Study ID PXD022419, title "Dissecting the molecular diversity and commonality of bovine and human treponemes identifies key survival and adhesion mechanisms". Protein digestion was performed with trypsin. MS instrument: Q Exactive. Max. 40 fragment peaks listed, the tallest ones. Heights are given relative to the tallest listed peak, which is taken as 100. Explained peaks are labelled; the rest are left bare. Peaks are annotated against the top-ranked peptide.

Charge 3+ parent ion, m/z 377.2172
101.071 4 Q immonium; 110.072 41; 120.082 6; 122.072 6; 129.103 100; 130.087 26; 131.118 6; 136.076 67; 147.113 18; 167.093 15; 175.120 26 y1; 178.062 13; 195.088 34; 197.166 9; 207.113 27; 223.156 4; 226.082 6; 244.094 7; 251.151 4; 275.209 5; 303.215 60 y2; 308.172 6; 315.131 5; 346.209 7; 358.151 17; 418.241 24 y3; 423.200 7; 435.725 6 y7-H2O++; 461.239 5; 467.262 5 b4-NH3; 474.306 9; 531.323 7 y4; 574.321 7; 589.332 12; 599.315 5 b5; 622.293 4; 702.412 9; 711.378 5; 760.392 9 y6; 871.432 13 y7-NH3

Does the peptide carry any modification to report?
No, none to report.

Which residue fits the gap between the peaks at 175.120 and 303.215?
The gap comes to 128.095. The residue that fits is lysine (K), residue mass 128.095.

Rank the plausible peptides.
KIQNDLDKR
Est. probability: 0.99

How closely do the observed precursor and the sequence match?
Referenced to the computed m/z of 377.2157, the error is +4.1 ppm.

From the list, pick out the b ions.
b5.

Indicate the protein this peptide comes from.
Lon protease (lon, A0A0B7GSF2, Treponema phagedenis), residues 267 to 275.

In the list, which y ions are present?
y1, y2, y3, y4 and y6.